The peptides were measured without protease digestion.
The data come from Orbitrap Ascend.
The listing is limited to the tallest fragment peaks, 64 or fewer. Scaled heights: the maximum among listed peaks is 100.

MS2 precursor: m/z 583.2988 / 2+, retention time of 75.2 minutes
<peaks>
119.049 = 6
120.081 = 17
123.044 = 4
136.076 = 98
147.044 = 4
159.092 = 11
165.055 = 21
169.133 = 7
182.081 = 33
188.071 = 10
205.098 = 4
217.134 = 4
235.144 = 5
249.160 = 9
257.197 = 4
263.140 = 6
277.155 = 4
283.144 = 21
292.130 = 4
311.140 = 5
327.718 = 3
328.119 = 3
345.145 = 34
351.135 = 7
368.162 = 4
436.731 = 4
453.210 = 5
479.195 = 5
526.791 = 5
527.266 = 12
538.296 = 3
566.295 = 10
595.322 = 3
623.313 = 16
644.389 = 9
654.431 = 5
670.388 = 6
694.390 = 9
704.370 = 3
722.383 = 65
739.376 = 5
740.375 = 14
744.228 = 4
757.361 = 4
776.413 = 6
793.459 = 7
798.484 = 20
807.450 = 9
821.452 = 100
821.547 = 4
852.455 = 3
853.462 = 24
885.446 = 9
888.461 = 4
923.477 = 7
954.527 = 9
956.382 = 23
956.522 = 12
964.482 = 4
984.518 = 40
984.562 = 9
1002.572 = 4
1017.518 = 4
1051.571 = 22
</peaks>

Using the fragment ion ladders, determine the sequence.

The 2+ precursor ion, m/z 583.2988, has neutral mass 1164.583 Da.

b ions, from the N-terminus, starting at a proton (1.007):
b? 453.210: +452.203 = an open gap
b? 566.295: +113.085 = L/I
b? 623.313: +57.018 = G
b? 722.383: +99.070 = V
b? 821.452: +99.069 = V
b? 984.518: +163.066 = Y
MH+ less water exceeds the last b ion by 163.06, corresponding to Y

That gives (452.203 Da)LGVVYY; these steps do not settle the rest. L = Leu or Ile.

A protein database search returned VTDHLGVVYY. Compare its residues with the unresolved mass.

VTDH weighs 452.202, for the gap of 452.203.
Peptide mass: 1164.582 Da (calculated).

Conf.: 0.99
Assigned peaks:
ion	m/z
Y immonium	136.076
y(1)	182.081
int VY-CO	235.144
int VY	263.140
y(2)	345.145
b(4)	453.210
a(5)	538.296
b(5)	566.295
a(6)	595.322
b(6)	623.313
a(7)	694.390
b(7)-H2O	704.370
b(7)	722.383
a(8)	793.459
b(8)	821.452
a(9)	956.522
b(9)	984.518